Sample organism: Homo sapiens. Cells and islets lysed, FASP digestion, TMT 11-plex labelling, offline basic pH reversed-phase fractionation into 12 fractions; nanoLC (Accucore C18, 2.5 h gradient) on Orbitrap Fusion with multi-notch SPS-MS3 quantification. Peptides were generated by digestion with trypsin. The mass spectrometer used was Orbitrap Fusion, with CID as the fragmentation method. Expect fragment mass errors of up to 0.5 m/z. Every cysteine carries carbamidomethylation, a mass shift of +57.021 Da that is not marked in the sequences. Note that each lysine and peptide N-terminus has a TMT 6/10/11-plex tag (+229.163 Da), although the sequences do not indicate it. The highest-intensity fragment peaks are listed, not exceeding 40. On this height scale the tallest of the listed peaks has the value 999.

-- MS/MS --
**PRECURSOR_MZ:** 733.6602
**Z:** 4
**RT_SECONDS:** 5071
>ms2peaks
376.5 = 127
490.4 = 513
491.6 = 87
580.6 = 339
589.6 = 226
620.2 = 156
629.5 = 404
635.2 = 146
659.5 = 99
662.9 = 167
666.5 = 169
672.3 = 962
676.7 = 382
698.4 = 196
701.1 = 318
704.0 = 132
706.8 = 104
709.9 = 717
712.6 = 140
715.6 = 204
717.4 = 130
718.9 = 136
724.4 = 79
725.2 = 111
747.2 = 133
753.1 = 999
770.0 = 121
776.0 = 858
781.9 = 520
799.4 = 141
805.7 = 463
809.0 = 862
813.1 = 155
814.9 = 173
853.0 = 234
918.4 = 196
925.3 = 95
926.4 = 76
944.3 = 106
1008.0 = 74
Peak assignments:
376.5	y1 +K
490.4	y2 +N
589.6	y3 +V
676.7	y4 +S
805.7	y5 +E
715.6	b4
701.1	b8(2+)
813.1	b10(2+) +SH
580.6	b11(3+) +N
1008.0	b13(2+) +FQ
672.3	b13(3+)
753.1	b15(3+) +LE
491.6	y2 isotope
Candidates:
* EQLDKIQSSHNFQLESVNK (confidence 99%)
Chemical formula: C120[13C]12H214N31[15N]3O40 | Intensity explained: 43% | Backbone bonds with an ion: 10 of 18 | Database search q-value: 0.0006 | Order not fixed by the main ion series: E1-D4, K5-S8, S9-H10, F12-Q13